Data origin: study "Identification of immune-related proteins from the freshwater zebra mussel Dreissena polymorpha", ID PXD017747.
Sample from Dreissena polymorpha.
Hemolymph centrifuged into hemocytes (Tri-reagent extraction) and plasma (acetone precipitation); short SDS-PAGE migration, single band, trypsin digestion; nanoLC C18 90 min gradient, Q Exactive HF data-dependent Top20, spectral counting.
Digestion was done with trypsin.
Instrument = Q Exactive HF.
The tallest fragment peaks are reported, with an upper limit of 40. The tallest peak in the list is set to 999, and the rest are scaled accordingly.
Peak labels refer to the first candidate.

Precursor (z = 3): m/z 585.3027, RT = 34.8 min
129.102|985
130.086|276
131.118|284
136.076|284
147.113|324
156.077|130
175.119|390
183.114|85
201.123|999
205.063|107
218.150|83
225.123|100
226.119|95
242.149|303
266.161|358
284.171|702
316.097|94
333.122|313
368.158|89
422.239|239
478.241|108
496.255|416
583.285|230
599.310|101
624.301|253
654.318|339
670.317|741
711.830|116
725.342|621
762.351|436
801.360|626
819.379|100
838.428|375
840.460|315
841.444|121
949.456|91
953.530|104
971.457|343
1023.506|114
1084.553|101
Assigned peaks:
ion	m/z
y_1-H2O	129.102
y_1-NH3	130.086
y_1	147.113
b_2-NH3	225.123
b_2	242.149
y_2-H2O	266.161
y_2	284.171
y_4-H2O	478.241
y_4	496.255
y_5	583.285
y_6	670.317
y_7	801.360
b_8	840.460
b_9	953.530
y_9	971.457
y_10	1084.553
Proposed peptide: IQANKDLGIMSSPN[Deamidated]HK (near certain)
Modified residues: deamidation on N14
Molecular formula: C74H124N22O25S
Calculated mass: 1752.8829 Da
Cleavages seen: 10 of 15
Source protein: Uncharacterized protein (DPMN_117771, A0A9D4JPL9)
Species: Dreissena polymorpha
Precursor neutral mass: 1752.886 Da
Stretches of unproven order: I1-Q2, A3-D6, P13-N14